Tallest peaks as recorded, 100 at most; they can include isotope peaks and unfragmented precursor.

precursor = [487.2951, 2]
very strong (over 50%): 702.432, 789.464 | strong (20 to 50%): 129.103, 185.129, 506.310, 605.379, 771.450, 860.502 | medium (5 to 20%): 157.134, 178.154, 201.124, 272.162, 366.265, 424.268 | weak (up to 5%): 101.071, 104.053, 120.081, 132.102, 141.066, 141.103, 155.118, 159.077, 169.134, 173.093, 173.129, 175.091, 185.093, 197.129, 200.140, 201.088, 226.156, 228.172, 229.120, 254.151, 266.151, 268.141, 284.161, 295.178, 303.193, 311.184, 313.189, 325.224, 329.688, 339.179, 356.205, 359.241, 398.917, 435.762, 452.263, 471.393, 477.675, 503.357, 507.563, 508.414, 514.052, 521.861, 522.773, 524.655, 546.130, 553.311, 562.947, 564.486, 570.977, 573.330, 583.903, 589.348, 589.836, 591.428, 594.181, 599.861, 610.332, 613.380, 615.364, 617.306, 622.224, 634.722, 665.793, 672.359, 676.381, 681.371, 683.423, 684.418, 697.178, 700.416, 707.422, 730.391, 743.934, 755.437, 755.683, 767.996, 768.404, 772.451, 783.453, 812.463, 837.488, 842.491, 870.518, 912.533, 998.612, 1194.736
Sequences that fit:
- LASPVFARL [near certain]
Formula: C46H76N12O11 | Monoisotopic mass: 972.5757 Da | Precursor mass error: -0.0 ppm | Intensity explained: 67% | Backbone bonds with an ion: 7 of 8 | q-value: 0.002 | Order not shown by the fragments: A7-R8
Marked peaks: 132.102 y1 | 359.241 y3 | 506.310 y4 | 605.379 y5 | 303.193 y5^2 | 702.432 y6 | 789.464 y7 | 860.502 y8 | 185.129 b2 | 272.162 b3 | 842.491 b8 | 771.450 y7-18 | 254.151 b3-18 | 157.134 a2 | 141.066 internal AS-18 | 159.077 internal AS | 169.134 internal PV-28 | 185.093 internal SP | 197.129 internal PV | 266.151 internal SPV-18 | 284.161 internal SPV | 120.081 imm. F | 772.451 y7-18 iso1

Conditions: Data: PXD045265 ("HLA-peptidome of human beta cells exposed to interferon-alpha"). The material is from Homo sapiens. Sample conditions: strain: ECN90 beta-cell line; material: pancreatic beta cells; treatment: interferon-alpha; fraction: odd HPLC fractions pool. The peptides were measured without protease digestion. Instrument for these spectra: Q Exactive HF.